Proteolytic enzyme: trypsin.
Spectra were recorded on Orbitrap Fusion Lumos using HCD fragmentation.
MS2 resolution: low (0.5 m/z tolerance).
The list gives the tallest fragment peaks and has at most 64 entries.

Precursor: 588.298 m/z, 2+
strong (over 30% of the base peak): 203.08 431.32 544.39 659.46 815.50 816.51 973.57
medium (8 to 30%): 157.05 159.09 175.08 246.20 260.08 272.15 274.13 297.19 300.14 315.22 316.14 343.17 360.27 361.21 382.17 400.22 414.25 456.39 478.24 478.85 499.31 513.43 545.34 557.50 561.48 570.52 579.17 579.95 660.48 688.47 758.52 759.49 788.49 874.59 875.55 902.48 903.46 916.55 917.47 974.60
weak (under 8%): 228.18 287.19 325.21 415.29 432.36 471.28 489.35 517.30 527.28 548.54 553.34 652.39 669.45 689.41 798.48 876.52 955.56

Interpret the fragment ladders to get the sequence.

Converting the precursor at m/z 588.298 (2+) to neutral mass gives 1174.581 Da.

Reading from the C-terminal end, the y series starts at water plus a proton (19.018):
y2 246.20: +227.18 = a gap that fits A + R, or K/Q + V, or L/I + N (order open)
y3 360.27: +114.07 = N
y4 431.32: +71.05 = A
y5 544.39: +113.07 = L/I
y6 659.46: +115.07 = D
y7 758.52: +99.06 = V
y8 815.50: +56.98 = G
y9 916.55: +101.05 = T
y10 973.57: +57.02 = G
From the last y ion to the whole peptide (MH+): 202.02 = a gap that fits A + M, or C + V, or D + S, or T + T (order open)

b series (read from the N-terminus; start 1.007, a proton):
b2 203.08: +202.07 = a gap that fits A + M, or C + V, or D + S, or T + T (order open)
b3 260.08: +57.00 = G
b4 361.21: +101.13 = T
b? 517.30: +156.09 = a gap that fits R, or G + V (order open)

These steps get as far as [gap 202.07]GTGVDLAN[gap 227.18], leaving the gaps open. Leu and Ile weigh the same, so both are written L.

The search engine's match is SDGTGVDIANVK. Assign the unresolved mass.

SD weighs 202.059, for the gap of 202.07.
VK weighs 227.163, for the gap of 227.18.
Total: 1174.583 Da calculated, 1174.581 Da from the precursor.

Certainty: near certain
Ion assignments: 246.20 y2 +VK, 360.27 y3 +N, 431.32 y4 +A, 544.39 y5 +I, 659.46 y6 +D, 758.52 y7 +V, 815.50 y8 +G, 916.55 y9 +T, 973.57 y10 +G, 203.08 b2 +SD, 260.08 b3 +G, 361.21 b4 +T, 517.30 b6 +GV, 228.18 y2-H2O, 414.25 y4-NH3, 527.28 y5-NH3, 955.56 y10-H2O, 343.17 b4-H2O, 400.22 b5-H2O, 499.31 b6-H2O, 175.08 a2, 489.35 a6, 902.48 a10, 432.36 y4+i, 545.34 y5+i, 660.48 y6+i, 759.49 y7+i, 917.47 y9+i, 974.60 y10+i